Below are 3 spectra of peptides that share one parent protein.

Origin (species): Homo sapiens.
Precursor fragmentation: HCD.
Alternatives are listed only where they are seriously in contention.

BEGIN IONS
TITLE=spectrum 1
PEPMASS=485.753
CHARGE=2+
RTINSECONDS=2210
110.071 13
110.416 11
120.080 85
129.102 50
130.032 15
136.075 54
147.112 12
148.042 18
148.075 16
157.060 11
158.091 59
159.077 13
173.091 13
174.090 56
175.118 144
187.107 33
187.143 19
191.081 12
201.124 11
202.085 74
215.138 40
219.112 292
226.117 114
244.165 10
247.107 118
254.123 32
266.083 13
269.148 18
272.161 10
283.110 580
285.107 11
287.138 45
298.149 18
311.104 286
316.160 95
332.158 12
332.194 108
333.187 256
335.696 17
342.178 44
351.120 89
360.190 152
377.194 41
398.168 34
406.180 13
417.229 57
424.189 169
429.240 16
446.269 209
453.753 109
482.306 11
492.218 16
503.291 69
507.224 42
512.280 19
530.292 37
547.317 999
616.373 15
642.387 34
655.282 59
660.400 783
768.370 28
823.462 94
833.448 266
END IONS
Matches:
1. M[Oxidation]YITIGTR, probability 99%
Annotated peaks: y1 +R 175.12, y3 +GT 333.19, y4 +I 446.27, y5 +T 547.32, y6 +I 660.40, y7 +Y 823.46, b2 +M[Oxidation]Y 311.10, b3 +I 424.19, y1-NH3 158.09, y3-NH3 316.16, y4-NH3 429.24, y5-NH3 530.29, y6-H2O 642.39, b2-CH4SO 247.11, b3-CH4SO 360.19, b3-H2O 406.18, b4-H2O 507.22, a2 283.11, p-CH4SO²⁺ 453.75, int(GT) 159.08, int(IT-CO) 187.14, int(IT) 215.14, int(TIG) 272.16, immonium Y 136.08

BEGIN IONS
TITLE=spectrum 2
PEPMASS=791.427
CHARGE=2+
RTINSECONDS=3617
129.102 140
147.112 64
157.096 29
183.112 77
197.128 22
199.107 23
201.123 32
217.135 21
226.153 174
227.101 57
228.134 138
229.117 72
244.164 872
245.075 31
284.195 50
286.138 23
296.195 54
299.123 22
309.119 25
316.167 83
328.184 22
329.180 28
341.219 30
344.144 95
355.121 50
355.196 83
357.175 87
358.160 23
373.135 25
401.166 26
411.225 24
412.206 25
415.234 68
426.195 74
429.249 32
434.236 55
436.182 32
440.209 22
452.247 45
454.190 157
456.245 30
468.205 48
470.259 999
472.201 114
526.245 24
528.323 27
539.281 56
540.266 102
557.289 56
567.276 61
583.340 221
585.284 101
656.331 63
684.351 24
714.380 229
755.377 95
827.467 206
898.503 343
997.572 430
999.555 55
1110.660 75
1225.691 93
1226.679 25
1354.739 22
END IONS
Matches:
1. AGVEDIVAIMIPEPK, probability 99%
Annotated peaks: y1 +K 147.11, y2 +P 244.16, y4 +PE 470.26, y5 +I 583.34, y6 +M 714.38, y7 +I 827.47, y8 +A 898.50, y9 +V 997.57, y10 +I 1110.66, y11 +D 1225.69, b3 +AGV 228.13, b4 +E 357.18, b5 +D 472.20, b6 +I 585.28, b7 +V 684.35, y1-H2O 129.10, y2-H2O 226.15, y3-H2O 355.20, y4-H2O 452.25, b5-H2O 454.19, b6-H2O 567.28, a4 329.18, a6 557.29, int(GV) 157.10, int(PE-CO) 199.11, int(VE-CO) 201.12, int(PE) 227.10, int(VE) 229.12, int(ED) 245.08, int(IVA) 284.20, int(GVE) 286.14, int(AIM) 316.17, int(DIV) 328.18, int(VED) 344.14, int(EDI) 358.16, int(GVED) 401.17, int(VAIM) 415.23, int(AIMI) 429.25

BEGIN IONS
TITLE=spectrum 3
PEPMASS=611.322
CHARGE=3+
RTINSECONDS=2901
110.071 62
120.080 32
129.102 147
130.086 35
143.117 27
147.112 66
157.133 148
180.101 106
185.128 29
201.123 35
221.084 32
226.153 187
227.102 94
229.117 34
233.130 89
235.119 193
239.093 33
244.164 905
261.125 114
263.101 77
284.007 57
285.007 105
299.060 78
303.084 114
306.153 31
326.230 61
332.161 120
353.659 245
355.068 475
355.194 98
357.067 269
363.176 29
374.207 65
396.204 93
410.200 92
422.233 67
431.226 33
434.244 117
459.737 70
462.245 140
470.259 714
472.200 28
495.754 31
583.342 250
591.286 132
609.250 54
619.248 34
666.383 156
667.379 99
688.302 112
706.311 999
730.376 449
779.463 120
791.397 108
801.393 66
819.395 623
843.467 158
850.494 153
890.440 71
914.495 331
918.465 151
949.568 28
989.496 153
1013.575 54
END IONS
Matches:
1. PHAGVEDIVAIM[Oxidation]IPEPK, probability 99%
Annotated peaks: y1 +K 147.11, y2 +P 244.16, y4 +PE 470.26, y5 +I 583.34, y6 +M[Oxidation] 730.38, y7 +I 843.47, y7²⁺ 422.23, y8 +A 914.50, y9 +V 1013.58, b2 +PH 235.12, b3 +A 306.15, b4 +G 363.18, b5 +V 462.25, b6 +E 591.29, b7 +D 706.31, b7²⁺ 353.66, b8 +I 819.40, b8²⁺ 410.20, b9 +V 918.47, b9²⁺ 459.74, b10 +A 989.50, y1-H2O 129.10, y1-NH3 130.09, y2-H2O 226.15, y3-H2O 355.19, y6-CH4SO 666.38, y7-CH4SO 779.46, y8-CH4SO 850.49, y9-CH4SO 949.57, b7-H2O 688.30, b8-H2O 801.39, a8 791.40, int(AI-CO) 157.13, int(AI) 185.13, int(VE-CO) 201.12, int(PE) 227.10, int(VE) 229.12, int(IM[Oxidation]-CO) 233.13, int(IM[Oxidation]) 261.13, int(AIM[Oxidation]) 332.16, int(IM[Oxidation]I) 374.21, immonium H 110.07

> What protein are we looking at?
RING finger protein 150 (RNF150, Q9ULK6).

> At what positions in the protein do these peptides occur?
PHAGVEDIVAIMIPEPK (159-175), AGVEDIVAIMIPEPK (161-175), MYITIGTR (191-198).

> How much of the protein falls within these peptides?
25 of the 438 residues, or 6%.